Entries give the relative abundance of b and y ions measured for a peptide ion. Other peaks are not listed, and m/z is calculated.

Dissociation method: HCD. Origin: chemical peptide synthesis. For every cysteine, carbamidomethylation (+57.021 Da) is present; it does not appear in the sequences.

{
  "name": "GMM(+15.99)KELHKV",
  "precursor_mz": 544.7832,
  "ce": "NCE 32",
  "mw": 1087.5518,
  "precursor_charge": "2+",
  "peaks": {"118.086": [6, "y1"], "189.069": [14, "b2"], "246.181": [75, "y2"], "336.105": [10, "b3"], "377.235": [5, "y6^2+"], "383.240": [23, "y3"], "422.196": [8, "b7^2+"], "450.752": [10, "y7^2+"], "486.244": [100, "b8^2+"], "496.324": [11, "y4"], "593.242": [11, "b5"], "625.367": [19, "y5"], "706.326": [23, "b6"], "753.462": [31, "y6"], "843.385": [33, "b7"], "900.497": [7, "y7"]}
}

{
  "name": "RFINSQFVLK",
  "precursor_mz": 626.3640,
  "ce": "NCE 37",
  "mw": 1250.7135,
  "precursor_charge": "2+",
  "peaks": {"147.113": [65, "y1"], "260.197": [52, "y2"], "304.177": [4, "b2"], "309.672": [19, "b5^2+"], "359.265": [8, "y3"], "373.701": [8, "b6^2+"], "417.261": [12, "b3"], "447.235": [9, "b7^2+"], "496.769": [1, "b8^2+"], "506.334": [4, "y4"], "531.304": [24, "b4"], "553.311": [1, "b9^2+"], "618.336": [18, "b5"], "634.392": [1, "y5"], "721.424": [1, "y6"], "746.394": [100, "b6"], "835.467": [1, "y7"], "893.463": [77, "b7"], "992.531": [36, "b8"], "1095.620": [1, "y9"], "1105.615": [9, "b9"]}
}

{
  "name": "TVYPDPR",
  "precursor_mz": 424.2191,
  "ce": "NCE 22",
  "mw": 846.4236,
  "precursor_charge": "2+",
  "peaks": {"175.119": [2, "y1"], "201.123": [47, "b2"], "242.629": [5, "y4^2+"], "272.172": [100, "y2"], "324.161": [28, "y5^2+"], "364.187": [12, "b3"], "373.695": [1, "y6^2+"], "387.199": [2, "y3"], "461.239": [1, "b4"], "484.251": [29, "y4"], "576.266": [3, "b5"], "647.315": [70, "y5"], "746.383": [1, "y6"]}
}

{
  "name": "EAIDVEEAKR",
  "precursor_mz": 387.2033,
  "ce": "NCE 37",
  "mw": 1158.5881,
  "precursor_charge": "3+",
  "peaks": {"175.119": [40, "y1"], "187.629": [4, "y3^2+"], "201.087": [3, "b2"], "303.214": [9, "y2"], "316.672": [5, "y5^2+"], "366.206": [7, "y6^2+"], "374.251": [31, "y3"], "423.719": [7, "y7^2+"], "503.294": [48, "y4"], "632.336": [100, "y5"], "731.405": [16, "y6"], "846.432": [26, "y7"]}
}

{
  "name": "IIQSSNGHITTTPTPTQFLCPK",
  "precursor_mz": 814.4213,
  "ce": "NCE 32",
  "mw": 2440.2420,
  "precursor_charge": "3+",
  "peaks": {"147.113": [12, "y1"], "227.175": [48, "b2"], "244.166": [64, "y2"], "355.234": [19, "b3"], "404.196": [67, "y3"], "495.758": [67, "y8^2+"], "517.280": [22, "y4"], "529.298": [6, "b5"], "546.281": [7, "y9^2+"], "594.808": [8, "y10^2+"], "645.332": [4, "y11^2+"], "664.349": [29, "y5"], "792.407": [27, "y6"], "837.421": [22, "b8"], "871.451": [4, "y15^2+"], "893.455": [24, "y7"], "950.505": [17, "b9"], "990.508": [100, "y8"], "1044.015": [6, "y19^2+"], "1051.553": [7, "b10"], "1091.555": [15, "y9"], "1099.549": [20, "b20^2+"], "1108.044": [6, "y20^2+"], "1152.601": [4, "b11"], "1164.586": [5, "y21^2+"], "1188.608": [57, "y10"], "1253.648": [10, "b12"], "1289.656": [11, "y11"], "1390.703": [7, "y12"], "1491.751": [21, "y13"], "1604.835": [4, "y14"]}
}

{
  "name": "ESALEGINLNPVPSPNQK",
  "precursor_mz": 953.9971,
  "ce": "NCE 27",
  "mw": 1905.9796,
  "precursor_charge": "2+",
  "peaks": {"147.113": [6, "y1"], "275.171": [5, "y2"], "288.119": [9, "b3"], "401.203": [12, "b4"], "486.267": [24, "y4"], "573.299": [5, "y5"], "670.352": [100, "y6"], "700.351": [8, "b7"], "814.394": [5, "b8"], "866.473": [45, "y8"], "927.478": [10, "b9"], "980.516": [31, "y9"], "1041.521": [7, "b10"], "1093.600": [11, "y10"], "1207.643": [23, "y11"], "1237.642": [10, "b12"], "1320.727": [6, "y12"], "1377.749": [16, "y13"], "1506.791": [8, "y14"]}
}

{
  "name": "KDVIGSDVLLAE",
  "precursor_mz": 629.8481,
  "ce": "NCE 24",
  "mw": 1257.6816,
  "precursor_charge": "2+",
  "peaks": {"148.060": [40, "y1"], "219.098": [100, "y2"], "244.129": [1, "b2"], "332.182": [19, "y3"], "343.198": [5, "b3"], "407.719": [5, "b8^2+"], "445.266": [5, "y4"], "456.282": [12, "b4"], "464.261": [27, "b9^2+"], "513.303": [2, "b5"], "520.803": [35, "b10^2+"], "544.334": [1, "y5"], "556.322": [18, "b11^2+"], "600.335": [3, "b6"], "659.361": [1, "y6"], "715.362": [3, "b7"], "803.415": [3, "y8"], "814.430": [23, "b8"], "916.499": [2, "y9"], "927.515": [75, "b9"], "1040.599": [76, "b10"], "1111.636": [17, "b11"]}
}

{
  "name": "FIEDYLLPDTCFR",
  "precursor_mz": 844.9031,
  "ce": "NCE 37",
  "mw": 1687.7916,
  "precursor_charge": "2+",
  "peaks": {"175.119": [13, "y1"], "261.160": [28, "b2"], "322.187": [5, "y2"], "390.202": [3, "b3"], "398.176": [1, "y6^2+"], "482.218": [4, "y3"], "505.229": [10, "b4"], "511.260": [1, "y8^2+"], "583.266": [74, "y4"], "668.293": [5, "b5"], "698.293": [6, "y5"], "781.377": [1, "b6"], "795.345": [100, "y6"], "908.429": [36, "y7"], "1021.514": [24, "y8"], "1184.577": [14, "y9"], "1299.604": [9, "y10"], "1428.646": [11, "y11"]}
}

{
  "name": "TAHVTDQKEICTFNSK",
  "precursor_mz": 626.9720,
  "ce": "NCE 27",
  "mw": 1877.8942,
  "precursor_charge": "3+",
  "peaks": {"147.113": [12, "y1"], "173.092": [12, "b2"], "234.145": [18, "y2"], "310.151": [69, "b3"], "348.188": [12, "y3"], "409.219": [36, "b4"], "495.256": [7, "y4"], "499.734": [4, "y8^2+"], "505.749": [35, "b9^2+"], "510.267": [7, "b5"], "562.291": [18, "b10^2+"], "563.782": [14, "y9^2+"], "596.304": [18, "y5"], "625.294": [60, "b6"], "627.811": [72, "y10^2+"], "642.306": [10, "b11^2+"], "685.324": [19, "y11^2+"], "735.848": [100, "y12^2+"], "753.353": [29, "b7"], "756.334": [64, "y6"], "785.383": [96, "y13^2+"], "823.386": [6, "b14^2+"], "853.912": [40, "y14^2+"], "869.419": [53, "y7"], "881.448": [8, "b8"], "998.461": [46, "y8"]}
}

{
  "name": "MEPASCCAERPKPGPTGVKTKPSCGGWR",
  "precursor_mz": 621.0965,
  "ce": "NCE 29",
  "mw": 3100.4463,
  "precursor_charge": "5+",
  "peaks": {"175.119": [6, "y1"], "261.090": [100, "b2"], "410.182": [22, "y7^2+"], "474.229": [6, "y8^2+"], "475.241": [5, "y4"], "510.933": [5, "y14^3+"], "524.753": [5, "y9^2+"], "562.291": [17, "y16^3+"], "588.801": [8, "y10^2+"], "635.272": [5, "y5"], "638.335": [4, "y11^2+"], "666.846": [6, "y12^2+"], "722.304": [7, "y6"], "756.067": [6, "y21^3+"], "765.896": [7, "y14^2+"], "809.411": [5, "y22^3+"], "819.357": [50, "y7"], "842.933": [13, "y16^2+"], "862.754": [6, "y23^3+"], "891.765": [26, "y24^3+"], "915.444": [13, "y25^3+"], "947.452": [5, "y8"], "1048.499": [5, "y9"]}
}

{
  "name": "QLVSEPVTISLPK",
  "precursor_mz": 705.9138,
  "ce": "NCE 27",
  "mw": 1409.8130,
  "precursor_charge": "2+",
  "peaks": {"147.113": [1, "y1"], "242.150": [37, "b2"], "244.166": [29, "y2"], "341.218": [25, "b3"], "357.250": [4, "y3"], "427.771": [19, "y8^2+"], "444.282": [12, "y4"], "557.293": [4, "b5"], "557.366": [3, "y5"], "585.342": [2, "y11^2+"], "641.884": [1, "y12^2+"], "658.413": [11, "y6"], "757.482": [3, "y7"], "854.535": [100, "y8"], "983.577": [15, "y9"], "1070.609": [66, "y10"], "1169.678": [54, "y11"], "1282.762": [2, "y12"]}
}

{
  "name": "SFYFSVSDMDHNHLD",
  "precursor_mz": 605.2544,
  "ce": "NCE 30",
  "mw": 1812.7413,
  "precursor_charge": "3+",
  "peaks": {"235.108": [89, "b2"], "247.129": [6, "y2"], "384.188": [4, "y3"], "398.171": [35, "b3"], "498.231": [11, "y4"], "498.696": [6, "y8^2+"], "542.212": [29, "y9^2+"], "591.746": [20, "y10^2+"], "635.262": [100, "y11^2+"], "708.796": [73, "y12^2+"], "750.317": [11, "y6"], "790.328": [52, "y13^2+"], "881.357": [16, "y7"], "996.384": [23, "y8"], "1083.416": [67, "y9"], "1182.484": [12, "y10"], "1269.516": [27, "y11"], "1416.585": [3, "y12"]}
}

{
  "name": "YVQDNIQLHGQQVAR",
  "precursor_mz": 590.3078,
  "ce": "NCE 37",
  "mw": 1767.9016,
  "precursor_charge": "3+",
  "peaks": {"175.119": [18, "y1"], "246.156": [12, "y2"], "263.139": [18, "b2"], "345.224": [8, "y3"], "398.215": [33, "y7^2+"], "454.757": [8, "y8^2+"], "473.283": [12, "y4"], "506.225": [1, "b4"], "518.786": [8, "y9^2+"], "575.328": [9, "y10^2+"], "601.342": [10, "y5"], "632.349": [13, "y11^2+"], "658.363": [96, "y6"], "689.863": [15, "y12^2+"], "753.892": [8, "y13^2+"], "795.422": [100, "y7"], "803.426": [3, "y14^2+"], "908.506": [51, "y8"], "1036.565": [40, "y9"], "1149.649": [6, "y10"], "1263.692": [4, "y11"], "1378.719": [2, "y12"]}
}

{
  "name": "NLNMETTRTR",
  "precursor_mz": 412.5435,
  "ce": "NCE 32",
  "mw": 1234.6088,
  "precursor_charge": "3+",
  "peaks": {"175.119": [20, "y1"], "216.638": [1, "y3^2+"], "228.134": [10, "b2"], "267.161": [3, "y4^2+"], "276.167": [6, "y2"], "317.685": [26, "y5^2+"], "342.177": [1, "b3"], "382.206": [22, "y6^2+"], "432.268": [1, "y3"], "447.727": [42, "y7^2+"], "480.732": [1, "b8^2+"], "504.748": [100, "y8^2+"], "533.315": [1, "y4"], "561.290": [19, "y9^2+"], "634.363": [3, "y5"], "763.406": [4, "y6"]}
}